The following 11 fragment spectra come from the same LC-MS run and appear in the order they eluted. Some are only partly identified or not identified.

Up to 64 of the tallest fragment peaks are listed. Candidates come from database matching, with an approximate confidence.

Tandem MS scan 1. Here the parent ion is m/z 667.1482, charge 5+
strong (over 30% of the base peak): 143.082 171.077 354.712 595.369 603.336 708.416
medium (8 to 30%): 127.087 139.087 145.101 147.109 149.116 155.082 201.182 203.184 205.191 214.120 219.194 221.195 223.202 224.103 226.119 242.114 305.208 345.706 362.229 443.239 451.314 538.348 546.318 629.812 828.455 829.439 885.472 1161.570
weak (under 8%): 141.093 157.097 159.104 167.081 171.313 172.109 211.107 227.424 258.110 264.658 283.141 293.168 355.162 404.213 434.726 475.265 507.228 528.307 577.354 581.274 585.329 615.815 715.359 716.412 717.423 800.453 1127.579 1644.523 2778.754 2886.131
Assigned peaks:
ion	m/z
y1 +K(+304.21)	451.31
y2 +S	538.35
y3 +G	595.37
y4 +P(+15.99)	708.42
y4++	354.71
y7++ +P(+15.99)GA	475.27
b1 +(+304.21)-G	362.23
b3 +PS	546.32
b4 +G	603.34
b6 +PQ	828.46
b7 +G	885.47
b19++	1127.58
y3-H2O	577.35
y4-H2O++	345.71
b3-H2O	528.31
b4-H2O	585.33
a6	800.45
int(GP-CO)	127.09
int(P(+15.99)G-CO)	143.08
int(GP)	155.08
int(P(+15.99)G)	171.08
int(PP(+15.99))	211.11
int(PSG-H2O)	224.10
int(PQ)	226.12
int(PSG)	242.11
int(GPQ)	283.14
int(SGPP(+15.99))	355.16
Top hit: (+304.21)-GPSGPQGPSGPP(+15.99)GP(+15.99)K(+304.21)GNSGEP(+15.99)GAP(+15.99)GSK(+304.21)
Confidence: 0.10
Other contenders: (+304.21)-GPSGPQGP(+15.99)SGPP(+15.99)GPK(+304.21)GNSGEP(+15.99)GAP(+15.99)GSK(+304.21) - 0.10; (+304.21)-GPSGPQGPSGP(+15.99)P(+15.99)GPK(+304.21)GNSGEP(+15.99)GAP(+15.99)GSK(+304.21) - 0.10; anything else - 0.70

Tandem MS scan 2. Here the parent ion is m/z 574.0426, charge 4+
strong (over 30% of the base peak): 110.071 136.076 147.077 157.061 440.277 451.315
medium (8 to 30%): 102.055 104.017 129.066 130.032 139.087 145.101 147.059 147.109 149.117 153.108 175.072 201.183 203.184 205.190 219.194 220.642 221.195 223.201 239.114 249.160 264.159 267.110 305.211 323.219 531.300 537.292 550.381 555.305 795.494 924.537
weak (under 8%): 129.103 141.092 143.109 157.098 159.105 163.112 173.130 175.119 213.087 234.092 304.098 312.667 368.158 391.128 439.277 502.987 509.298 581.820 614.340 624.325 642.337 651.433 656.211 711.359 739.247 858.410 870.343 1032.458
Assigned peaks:
ion	m/z
y1 +K(+304.21)	451.32
y2 +V	550.38
y3 +T	651.43
y5 +GS	795.49
y6 +E	924.54
y7++ +H	531.30
y8++ +T	581.82
b3 +(+304.21)-SSY	642.34
b6 +SC(+57.02)E(+14.02)	1032.46
b3-H2O	624.33
b4-H2O	711.36
a3	614.34
int(THE)	368.16
int(SC(+57.02)E(+14.02))	391.13
imm E	102.06
imm H	110.07
imm Y	136.08
tag ion	305.21
Top hit: (+304.21)-SSYSC(+57.02)E(+14.02)VTHEGSTVK(+304.21)
Confidence: 0.90
Mass error: -4.5 ppm

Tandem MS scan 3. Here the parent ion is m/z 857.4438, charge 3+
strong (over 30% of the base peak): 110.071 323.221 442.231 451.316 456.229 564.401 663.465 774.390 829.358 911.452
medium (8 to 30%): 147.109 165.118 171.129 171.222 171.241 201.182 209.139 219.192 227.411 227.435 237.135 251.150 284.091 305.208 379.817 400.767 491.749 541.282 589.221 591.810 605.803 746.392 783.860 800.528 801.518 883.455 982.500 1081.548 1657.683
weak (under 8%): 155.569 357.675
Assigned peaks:
ion	m/z
y1 +K(+304.21)	451.32
y2 +L	564.40
y3 +V	663.47
y4 +H	800.53
y4++	400.77
b4	774.39
b5 +H	911.45
b5++	456.23
b6 +A	982.50
b6++	491.75
b7 +V	1081.55
b7++	541.28
b8++ +E	605.80
b12	1657.68
b12++	829.36
a4	746.39
a5	883.46
int(HV-CO)	209.14
int(HV)	237.14
int(IH)	251.15
imm H	110.07
Top hit: (+304.21)-Q(-17.03)QTEHAVEGDC(+57.02)DIHVLK(+304.21)
Confidence: 0.35
Other contenders: (+304.21)-QQ(-17.03)TEHAVEGDC(+57.02)DIHVLK(+304.21) - 0.35; anything else - 0.30

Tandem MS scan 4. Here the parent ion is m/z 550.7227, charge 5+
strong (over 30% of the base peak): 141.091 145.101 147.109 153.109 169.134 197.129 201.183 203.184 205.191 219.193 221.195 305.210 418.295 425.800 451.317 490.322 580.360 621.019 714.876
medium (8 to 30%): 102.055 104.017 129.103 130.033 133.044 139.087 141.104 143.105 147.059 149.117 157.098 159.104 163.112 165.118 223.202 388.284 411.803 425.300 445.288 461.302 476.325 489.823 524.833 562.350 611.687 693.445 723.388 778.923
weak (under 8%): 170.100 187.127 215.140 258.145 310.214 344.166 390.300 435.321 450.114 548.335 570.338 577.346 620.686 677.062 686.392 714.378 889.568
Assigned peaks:
ion	m/z
y1 +K(+304.21)	451.32
y2 +E	580.36
y3 +L	693.45
y5 +PV	889.57
y5++	445.29
b1 +(+304.21)-L	418.30
b2++ +K(+304.21)	425.80
b3++ +E	490.32
b4++ +C(+71.04)	577.35
b6++ +C(+57.02)D	714.88
b7+++ +K(+304.21)	621.02
b9+++ +PV	686.39
y2-H2O	562.35
a1	390.30
int(PVL)	310.21
int(C(+71.04)C(+57.02)D)	450.11
imm E	102.06
imm C(cam)	133.04
tag ion	305.21
Top hit: (+304.21)-LK(+304.21)EC(+71.04)C(+57.02)DK(+304.21)PVLEK(+304.21)
Confidence: 0.80
Other contenders: (+304.21)-LK(+304.21)EC(+57.02)C(+57.02)DK(+304.21)PLLEK(+304.21) - 0.10

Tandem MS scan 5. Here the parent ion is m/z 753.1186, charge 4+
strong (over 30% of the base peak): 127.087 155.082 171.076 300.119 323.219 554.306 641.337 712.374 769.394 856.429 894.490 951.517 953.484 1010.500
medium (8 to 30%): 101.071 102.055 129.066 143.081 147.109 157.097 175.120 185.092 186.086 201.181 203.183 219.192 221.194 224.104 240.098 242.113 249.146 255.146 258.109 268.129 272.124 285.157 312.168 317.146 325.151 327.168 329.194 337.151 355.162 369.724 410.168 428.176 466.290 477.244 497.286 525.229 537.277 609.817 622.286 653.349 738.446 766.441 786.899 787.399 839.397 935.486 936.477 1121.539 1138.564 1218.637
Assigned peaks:
ion	m/z
y1 +R	175.12
y3 +GP	329.19
y5 +PA	497.29
y5++	249.15
y6 +G	554.31
y7 +S	641.34
y8 +A	712.37
y9 +G	769.39
y10 +S	856.43
y11 +P	953.48
y11++	477.24
y12 +G	1010.50
y13 +Q	1138.56
b4	653.35
b5 +L	766.44
b6 +Q	894.49
b7 +G	951.52
b10 +PP(+15.99)G	1218.64
y2-NH3	255.15
y3-NH3	312.17
y6-NH3	537.28
y10-NH3	839.40
y13-NH3	1121.54
a5	738.45
int(GP-CO)	127.09
int(GA)	129.07
int(P(+15.99)G-CO)	143.08
int(GP)	155.08
int(PS-CO)	157.10
int(P(+15.99)G)	171.08
int(PS)	185.09
int(QG)	186.09
int(GPS-H2O)	224.10
int(EQ-H2O)	240.10
int(GPS)	242.11
int(EQ)	258.11
int(GPP(+15.99))	268.13
int(P(+15.99)GE)	300.12
int(GPP(+15.99)G)	325.15
int(PP(+15.99)GS)	355.16
int(P(+15.99)GEQ)	428.18
int(P(+15.99)GPP(+15.99)GS)	525.23
imm Q	101.07
imm E	102.06
Top hit: (+304.21)-GFSGLQGPP(+15.99)GPP(+15.99)GSP(+15.99)GEQGPSGASGPAGPR
Confidence: 0.65
Other contenders: anything else - 0.35

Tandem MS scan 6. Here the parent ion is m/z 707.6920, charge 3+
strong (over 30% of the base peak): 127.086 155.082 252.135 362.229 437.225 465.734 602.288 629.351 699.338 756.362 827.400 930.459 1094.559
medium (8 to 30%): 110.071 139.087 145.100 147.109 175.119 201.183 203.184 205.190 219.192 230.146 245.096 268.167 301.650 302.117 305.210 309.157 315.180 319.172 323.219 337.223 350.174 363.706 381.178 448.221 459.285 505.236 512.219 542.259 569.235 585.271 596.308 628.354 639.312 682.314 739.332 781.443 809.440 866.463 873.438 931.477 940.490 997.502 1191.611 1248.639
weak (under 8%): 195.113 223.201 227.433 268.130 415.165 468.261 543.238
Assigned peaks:
ion	m/z
y1 +R	175.12
y3 +SG	319.17
y4 +E	448.22
y5 +G	505.24
y6 +P	602.29
y6++	301.65
y7 +P	699.34
y7++	350.17
y8 +G	756.36
y9 +A	827.40
y10 +L	940.49
y11 +G	997.50
y12 +P	1094.56
y13 +P	1191.61
y13++	596.31
y14 +G	1248.64
b1 +(+304.21)-G	362.23
b2 +P	459.29
b4 +P(+15.99)G	629.35
b6 +PM(+15.99)	873.44
b7 +G	930.46
y6-NH3	585.27
y7-NH3	682.31
y8-NH3	739.33
b6-CH4SO	809.44
b7-CH4SO	866.46
int(GP-CO)	127.09
int(GP)	155.08
int(PP)	195.11
int(PM(+15.99))	245.10
int(GPP)	252.14
int(PP(+15.99)G)	268.13
int(PGL)	268.17
int(GPM(+15.99))	302.12
int(GPPG)	309.16
int(PPGE)	381.18
int(P(+15.99)GPM(+15.99))	415.17
int(PP(+15.99)GPM(+15.99))	512.22
int(PP(+15.99)GPM(+15.99)G)	569.24
tag ion	305.21
Top hit: (+304.21)-GPP(+15.99)GPM(+15.99)GPPGLAGPPGESGR
Confidence: 0.60
Other contenders: (+304.21)-GPP(+15.99)GP(+15.99)MGPPGLAGPPGESGR - 0.10; anything else - 0.30

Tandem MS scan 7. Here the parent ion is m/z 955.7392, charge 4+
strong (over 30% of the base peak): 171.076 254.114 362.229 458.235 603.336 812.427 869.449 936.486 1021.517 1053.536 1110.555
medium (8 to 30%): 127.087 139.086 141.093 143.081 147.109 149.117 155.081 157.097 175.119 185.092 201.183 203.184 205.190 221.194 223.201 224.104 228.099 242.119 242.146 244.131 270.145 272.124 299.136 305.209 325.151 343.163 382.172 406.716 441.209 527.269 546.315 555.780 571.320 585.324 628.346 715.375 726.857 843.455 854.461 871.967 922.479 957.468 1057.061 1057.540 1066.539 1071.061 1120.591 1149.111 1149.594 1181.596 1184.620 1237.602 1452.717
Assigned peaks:
ion	m/z
y1 +R	175.12
y4 +PGE	458.24
y5 +L	571.32
y6 +G	628.35
y7 +S	715.38
y8 +P	812.43
y8++	406.72
y9 +G	869.45
y11 +PS	1053.54
y11++	527.27
y12 +G	1110.56
y12++	555.78
y13 +A	1181.60
y16 +P(+15.99)GT	1452.72
y16++	726.86
b1 +(+304.21)-G	362.23
b3 +PS	546.32
b4 +G	603.34
b7 +PPG	854.46
b12++	843.46
b13++ +G	871.97
b14++ +E	936.49
b16++ +P(+15.99)G	1021.52
b17++ +V	1071.06
b18++ +V	1120.59
b19++ +G	1149.11
b20++ +A	1184.62
y4-NH3	441.21
b4-H2O	585.32
int(GP-CO)	127.09
int(GP(+15.99)-CO)	143.08
int(GP)	155.08
int(GV)	157.10
int(GP(+15.99))	171.08
int(PS)	185.09
int(P(+15.99)GT-H2O)	254.11
int(P(+15.99)GV)	270.15
int(P(+15.99)GT)	272.12
int(GAP(+15.99)G)	299.14
int(AP(+15.99)GT)	343.16
Top hit: (+304.21)-GPSGPPGP(+15.99)DGNK(+304.21)GEP(+15.99)GVVGAP(+15.99)GTAGPSGPSGLPGER
Confidence: 0.35
Other contenders: (+304.21)-GPSGPP(+15.99)GPDGNK(+304.21)GEP(+15.99)GVVGAP(+15.99)GTAGPSGPSGLPGER - 0.25; anything else - 0.40

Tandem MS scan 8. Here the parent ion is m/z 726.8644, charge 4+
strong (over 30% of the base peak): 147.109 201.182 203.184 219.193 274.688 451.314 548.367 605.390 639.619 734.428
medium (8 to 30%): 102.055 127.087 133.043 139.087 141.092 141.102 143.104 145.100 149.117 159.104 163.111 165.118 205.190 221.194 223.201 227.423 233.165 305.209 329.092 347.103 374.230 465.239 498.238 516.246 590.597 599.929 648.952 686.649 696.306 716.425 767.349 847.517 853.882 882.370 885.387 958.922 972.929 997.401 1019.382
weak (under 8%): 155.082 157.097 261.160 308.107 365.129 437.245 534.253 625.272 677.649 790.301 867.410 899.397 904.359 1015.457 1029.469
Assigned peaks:
ion	m/z
y1 +K(+304.21)	451.31
y2 +P	548.37
y2++	274.69
y3 +G	605.39
y4 +E	734.43
y5 +L	847.52
b1 +(+304.21)-C(+57.02)	465.24
b2 +C(+57.02)	625.27
b3 +A	696.31
b4 +A	767.35
b5 +D	882.37
b6 +D	997.40
b10++	899.40
b11++ +F	972.93
b12++ +L	1029.47
y4-H2O	716.43
a1	437.25
int(GC(+57.02)F)	365.13
imm E	102.06
imm C(cam)	133.04
tag ion	305.21
Top hit: (+304.21)-C(+57.02)C(+57.02)AADDK(+304.21)EGC(+57.02)FLLEGPK(+304.21) + a sodium ion in place of a proton (+21.982 Da) (site open)
Confidence: 0.90

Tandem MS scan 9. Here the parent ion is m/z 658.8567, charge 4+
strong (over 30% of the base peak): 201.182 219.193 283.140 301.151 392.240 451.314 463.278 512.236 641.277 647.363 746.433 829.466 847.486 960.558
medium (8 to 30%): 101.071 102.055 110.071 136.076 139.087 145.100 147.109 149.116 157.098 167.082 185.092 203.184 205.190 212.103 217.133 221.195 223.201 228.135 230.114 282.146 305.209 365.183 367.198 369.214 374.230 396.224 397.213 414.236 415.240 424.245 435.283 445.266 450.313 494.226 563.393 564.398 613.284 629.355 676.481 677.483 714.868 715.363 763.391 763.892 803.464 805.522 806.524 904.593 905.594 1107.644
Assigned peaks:
ion	m/z
y1 +K(+304.21)	451.31
y10++	714.87
y11++ +P	763.39
b1 +(+304.21)-S	392.24
b2 +A	463.28
b4 +PS	647.36
b5 +V	746.43
b6 +T	847.49
b7 +L	960.56
b8 +F	1107.64
b2-H2O	445.27
b4-H2O	629.36
b6-H2O	829.47
a2	435.28
int(PPS)	282.15
imm E	102.06
tag ion	305.21
y11++ isotope	763.89
Top hit: (+304.21)-SAPSVTLFPPSTEELNANK(+304.21) and a sodium ion in place of a proton (+21.982 Da), position not fixed by the fragments
Confidence: 0.90

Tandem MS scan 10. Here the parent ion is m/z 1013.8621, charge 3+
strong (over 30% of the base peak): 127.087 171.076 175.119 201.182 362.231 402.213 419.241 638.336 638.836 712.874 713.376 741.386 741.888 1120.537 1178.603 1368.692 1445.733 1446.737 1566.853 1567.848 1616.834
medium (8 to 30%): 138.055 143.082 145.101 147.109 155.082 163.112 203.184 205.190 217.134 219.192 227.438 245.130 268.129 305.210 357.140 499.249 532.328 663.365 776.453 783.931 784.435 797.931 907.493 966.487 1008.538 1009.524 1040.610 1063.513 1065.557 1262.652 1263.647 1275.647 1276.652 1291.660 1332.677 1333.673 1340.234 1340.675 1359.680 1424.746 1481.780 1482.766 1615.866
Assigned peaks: none made
Top hit: no confident match

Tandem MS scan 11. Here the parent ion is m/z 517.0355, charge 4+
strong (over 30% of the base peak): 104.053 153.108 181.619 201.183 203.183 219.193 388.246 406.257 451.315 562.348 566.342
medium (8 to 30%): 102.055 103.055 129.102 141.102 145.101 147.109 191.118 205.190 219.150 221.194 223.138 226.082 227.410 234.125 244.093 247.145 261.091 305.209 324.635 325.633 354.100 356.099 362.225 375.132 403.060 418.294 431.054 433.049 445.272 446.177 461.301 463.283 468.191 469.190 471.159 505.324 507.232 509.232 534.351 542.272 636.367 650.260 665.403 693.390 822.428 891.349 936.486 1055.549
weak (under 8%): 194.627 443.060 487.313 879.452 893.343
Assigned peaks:
ion	m/z
y1 +K(+304.21)	451.32
y2 +D	566.34
y3 +V	665.40
b1 +(+304.21)-T	406.26
b2 +V	505.32
b3 +M	636.37
b4 +E(+57.02)	822.43
b2-H2O	487.31
imm M	104.05
tag ion	305.21
Top hit: (+304.21)-TVME(+57.02)NFVAFVDK(+304.21)
Confidence: 0.40
Other contenders: (+304.21)-TVM(+57.02)ENFVAFVDK(+304.21) - 0.35; anything else - 0.25

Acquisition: Organism(s): Capra hircus. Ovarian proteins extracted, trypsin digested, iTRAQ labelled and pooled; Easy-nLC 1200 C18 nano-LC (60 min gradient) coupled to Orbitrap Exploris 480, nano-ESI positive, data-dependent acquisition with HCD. Experimental condition: strain: Anhui white goat; material: ovary; itraq mix: prepubertal and pubertal ovaries. The digestion used trypsin.